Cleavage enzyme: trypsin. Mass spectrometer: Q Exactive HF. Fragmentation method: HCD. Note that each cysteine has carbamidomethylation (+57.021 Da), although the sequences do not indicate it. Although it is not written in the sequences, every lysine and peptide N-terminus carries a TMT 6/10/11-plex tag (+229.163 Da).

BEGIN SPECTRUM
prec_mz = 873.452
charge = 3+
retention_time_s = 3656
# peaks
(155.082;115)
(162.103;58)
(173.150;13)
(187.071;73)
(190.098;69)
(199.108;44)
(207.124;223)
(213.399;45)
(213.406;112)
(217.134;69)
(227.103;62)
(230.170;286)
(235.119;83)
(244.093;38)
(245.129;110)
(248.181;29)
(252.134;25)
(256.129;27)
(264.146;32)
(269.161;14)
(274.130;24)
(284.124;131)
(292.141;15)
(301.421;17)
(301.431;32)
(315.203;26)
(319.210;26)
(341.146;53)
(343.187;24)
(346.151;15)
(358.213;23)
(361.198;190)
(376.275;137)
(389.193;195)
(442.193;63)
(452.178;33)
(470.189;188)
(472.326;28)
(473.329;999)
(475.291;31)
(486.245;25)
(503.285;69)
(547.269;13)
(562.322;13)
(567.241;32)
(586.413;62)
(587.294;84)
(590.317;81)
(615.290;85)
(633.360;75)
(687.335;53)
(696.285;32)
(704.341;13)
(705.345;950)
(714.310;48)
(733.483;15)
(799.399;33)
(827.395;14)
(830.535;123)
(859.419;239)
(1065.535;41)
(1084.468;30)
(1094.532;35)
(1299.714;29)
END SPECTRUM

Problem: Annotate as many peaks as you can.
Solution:
* 376.28 = y1 +K
* 473.33 = y2 +P
* 586.41 = y3 +I
* 733.48 = y4 +F
* 830.54 = y5 +P
* 1299.71 = y10
* 503.29 = b2 +CL
* 590.32 = b3 +S
* 705.35 = b4 +D
* 859.42 = b6 +PG
* 547.27 = b8++ +PH
* 687.34 = b4-H2O
* 475.29 = a2
* 562.32 = a3
* 155.08 = PG internal
* 187.07 = GE internal
* 199.11 = PE-CO internal
* 207.12 = PH-CO internal
* 217.13 = PF-CO internal
* 227.10 = PE internal
* 235.12 = PH internal
* 244.09 = GEG internal
* 245.13 = PF internal
* 252.13 = PGP internal
* 284.12 = EPG internal
* 292.14 = GPH internal
* 341.15 = PGEG internal
* 358.21 = PFI internal
* 389.19 = PGPH internal
* 470.19 = PGEGE internal
* 486.25 = PGPHP internal
* 567.24 = PEPGEG internal
* 615.29 = PGPHPE internal
* 230.17 = tag ion

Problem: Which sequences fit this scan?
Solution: CLSDPGPHPEPGEGEPFIPK
Posterior probability: 0.99
Lower-ranked matches: none in contention

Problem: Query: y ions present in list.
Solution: y1, y2, y3, y4, y5 and y10.

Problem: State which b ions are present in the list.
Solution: b2, b3, b4, b6 and b8.